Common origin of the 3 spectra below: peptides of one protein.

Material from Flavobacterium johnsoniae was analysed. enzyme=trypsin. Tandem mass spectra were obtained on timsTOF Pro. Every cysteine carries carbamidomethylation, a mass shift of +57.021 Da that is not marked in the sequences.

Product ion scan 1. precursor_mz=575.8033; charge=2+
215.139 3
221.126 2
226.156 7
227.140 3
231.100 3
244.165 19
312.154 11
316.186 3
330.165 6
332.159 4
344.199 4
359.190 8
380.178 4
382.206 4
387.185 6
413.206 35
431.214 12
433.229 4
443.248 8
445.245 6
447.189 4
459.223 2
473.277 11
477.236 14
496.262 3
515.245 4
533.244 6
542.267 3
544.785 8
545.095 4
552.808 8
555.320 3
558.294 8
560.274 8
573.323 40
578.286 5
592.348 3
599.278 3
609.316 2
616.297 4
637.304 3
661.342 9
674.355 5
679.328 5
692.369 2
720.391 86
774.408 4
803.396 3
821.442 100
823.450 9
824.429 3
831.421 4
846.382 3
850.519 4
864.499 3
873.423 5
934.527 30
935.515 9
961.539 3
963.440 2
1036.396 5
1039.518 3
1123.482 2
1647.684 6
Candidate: DTLTFTIDPK
Estimated probability: 99%
Alternatives: none
Labelled peaks:
y7	821.442
y6	720.391
y5	573.323
b4-H2O	413.206
y8	934.527
y2	244.165
internal-FTID	477.236
b4	431.214
b3-H2O	312.154
b5-H2O	560.274
y3	359.190
y2-H2O	226.156
b3	330.165
b5	578.286
b6	679.328
b7-H2O	774.408
y5-H2O	555.320
y2-NH3	227.140
internal-TL	215.139
internal-TLT	316.186

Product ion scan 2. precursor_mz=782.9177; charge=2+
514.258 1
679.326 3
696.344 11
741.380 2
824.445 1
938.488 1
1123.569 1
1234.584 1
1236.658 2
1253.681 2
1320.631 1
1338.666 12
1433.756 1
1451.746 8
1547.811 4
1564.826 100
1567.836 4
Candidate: ILSQNANKPFNYR
Estimated probability: 99%
Alternatives: none
Labelled peaks:
p	1564.826
y11	1338.666
y5	696.344
y12	1451.746
y5-NH3	679.326
y6	824.445
y7	938.488
y9	1123.569

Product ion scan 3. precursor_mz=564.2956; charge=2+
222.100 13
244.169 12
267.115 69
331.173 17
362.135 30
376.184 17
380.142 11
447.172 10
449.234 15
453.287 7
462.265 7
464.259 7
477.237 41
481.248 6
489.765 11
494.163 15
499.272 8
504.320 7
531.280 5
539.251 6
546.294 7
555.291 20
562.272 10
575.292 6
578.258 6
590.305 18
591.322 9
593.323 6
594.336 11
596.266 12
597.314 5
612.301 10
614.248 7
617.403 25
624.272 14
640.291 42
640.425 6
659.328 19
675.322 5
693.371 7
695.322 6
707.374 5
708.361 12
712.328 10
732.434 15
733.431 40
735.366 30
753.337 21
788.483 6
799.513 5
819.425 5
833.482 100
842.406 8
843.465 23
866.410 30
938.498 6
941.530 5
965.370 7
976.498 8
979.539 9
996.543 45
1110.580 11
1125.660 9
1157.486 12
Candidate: MYTDIFIPK
Estimated probability: 99%
Alternatives: none
Labelled peaks:
y7	833.482
a2	267.115
y8	996.543
internal-TDIF	477.237
b7-H2O	866.410
y5	617.403
b6-H2O	753.337
p-H2O 2+	555.291
y6	732.434
b5	624.272
y2	244.169
y8-H2O 2+	489.765
y4	504.320

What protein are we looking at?
Ribonuclease R (rnr, A0A1M5HMR3).

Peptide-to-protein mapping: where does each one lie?
ILSQNANKPFNYR (22-34), MYTDIFIPK (169-177), DTLTFTIDPK (262-271).

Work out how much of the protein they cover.
32 out of 726 residues (4%).